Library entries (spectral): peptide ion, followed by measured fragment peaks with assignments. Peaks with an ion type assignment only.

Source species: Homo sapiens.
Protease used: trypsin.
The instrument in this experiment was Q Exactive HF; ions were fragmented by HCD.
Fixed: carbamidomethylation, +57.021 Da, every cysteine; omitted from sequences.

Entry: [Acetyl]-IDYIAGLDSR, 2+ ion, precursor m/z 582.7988
128.107|0.22 = a1
136.075|1.00 = Imm-Y
156.102|0.15 = b1
158.092|0.02 = y1-NH3
175.119|0.05 = y1
245.124|0.02 = y2-NH3
251.102|0.15 = internal DY-CO
262.151|0.38 = y2
271.128|0.21 = b2
279.097|0.06 = internal DY
360.153|0.03 = y3-NH3
377.177|0.05 = y3
392.181|0.02 = internal DYI
406.196|0.12 = a3
434.191|0.17 = b3
490.261|0.03 = y4
731.403|0.25 = y7
894.466|0.06 = y8
1009.493|0.11 = y9
Confidence: highly likely, 90%